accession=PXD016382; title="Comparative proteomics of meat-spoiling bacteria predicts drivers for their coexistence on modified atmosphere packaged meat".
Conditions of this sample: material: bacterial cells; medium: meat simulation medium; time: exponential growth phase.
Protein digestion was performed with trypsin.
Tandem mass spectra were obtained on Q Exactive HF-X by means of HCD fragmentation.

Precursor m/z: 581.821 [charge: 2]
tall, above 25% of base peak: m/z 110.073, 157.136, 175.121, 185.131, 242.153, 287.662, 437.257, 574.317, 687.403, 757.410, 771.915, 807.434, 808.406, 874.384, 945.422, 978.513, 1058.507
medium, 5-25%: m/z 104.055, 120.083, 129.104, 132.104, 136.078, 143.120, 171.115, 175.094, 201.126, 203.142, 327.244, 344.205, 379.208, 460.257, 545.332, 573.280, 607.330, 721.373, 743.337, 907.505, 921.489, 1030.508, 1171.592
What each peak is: 175.121 y(1) +R | 460.257 y(4) +AVD | 607.330 y(5) +F | 721.373 y(6) +N | 808.406 y(7) +S | 921.489 y(8) +I | 978.513 y(9) +G | 185.131 b(2) +AI | 242.153 b(3) +G | 157.136 a(2) | 120.083 imm F
Possible identities:
1. AIGISNFAVDR (99%)
Modified residues: none; Calculated mass: 1161.6142 Da; Matched intensity: 39%; Source protein: Aldo/keto reductase (CKN69_04545, A0A5F0MG25); Position in protein: 130-140; Precursor neutral mass: 1161.627 Da; Residues the ladder does not order: A1-I2, A8-D10
Likely interfering peptide: MAGDRLDDAIIHYVR (3+, m/z 582.31): 437.257 y(3) | 574.317 y(4) | 687.403 y(5) | 874.384 b(8) | 945.422 b(9) | 1058.507 b(10) | 1171.592 b(11)